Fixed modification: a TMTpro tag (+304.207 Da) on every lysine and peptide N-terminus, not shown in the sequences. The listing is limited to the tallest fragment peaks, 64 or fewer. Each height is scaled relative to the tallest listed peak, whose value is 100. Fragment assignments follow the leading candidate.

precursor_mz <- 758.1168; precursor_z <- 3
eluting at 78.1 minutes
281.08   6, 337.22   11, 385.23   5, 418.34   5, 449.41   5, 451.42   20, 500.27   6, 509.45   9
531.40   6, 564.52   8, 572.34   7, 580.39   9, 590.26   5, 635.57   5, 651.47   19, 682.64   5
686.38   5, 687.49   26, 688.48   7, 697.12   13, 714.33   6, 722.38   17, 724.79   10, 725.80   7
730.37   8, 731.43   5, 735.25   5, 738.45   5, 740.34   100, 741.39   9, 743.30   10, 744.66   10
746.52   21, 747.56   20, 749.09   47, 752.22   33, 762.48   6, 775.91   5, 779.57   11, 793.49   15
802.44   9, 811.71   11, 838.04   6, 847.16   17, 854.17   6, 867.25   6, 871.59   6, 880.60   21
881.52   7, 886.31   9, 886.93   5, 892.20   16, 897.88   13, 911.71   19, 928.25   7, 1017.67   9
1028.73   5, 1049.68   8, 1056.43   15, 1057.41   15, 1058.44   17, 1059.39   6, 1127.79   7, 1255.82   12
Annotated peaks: 418.34 = b1, 451.42 = y1, 509.45 = y6(2+), 531.40 = b2, 580.39 = y2, 651.47 = y3, 687.49 = b4, 697.12 = b10(2+), 752.22 = prec-H2O(3+), 762.48 = y4-NH3, 779.57 = y4, 793.49 = y11(2+), 811.71 = b12(2+), 838.04 = b13-H2O(2+), 847.16 = b13(2+), 871.59 = y13(2+), 880.60 = y5, 881.52 = y5 isotope, 911.71 = b14(2+), 928.25 = y14(2+), 1017.67 = y6, 1028.73 = b7, 1127.79 = b8, 1255.82 = b9
Top candidate: LLGVPIMVQHTQAEK (prob. 0.99)
Molecular formula: C90[13C]14H176N22[15N]4O27S
Share of listed intensity explained: 38%
Cleavages seen: 11 of 14
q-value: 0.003
Stretches of unproven order: G3-V4, P5-M7

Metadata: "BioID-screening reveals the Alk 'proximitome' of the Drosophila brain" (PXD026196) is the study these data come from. Sample species: Drosophila melanogaster. Recorded for this sample: material: larval brain; extract: streptavidin pull-down of biotinylated proteins. Protease: trypsin. The mass spectrometer used was Orbitrap Fusion Lumos, with CID as the fragmentation method. Low-resolution MS/MS; allow 0.5 m/z on fragment masses.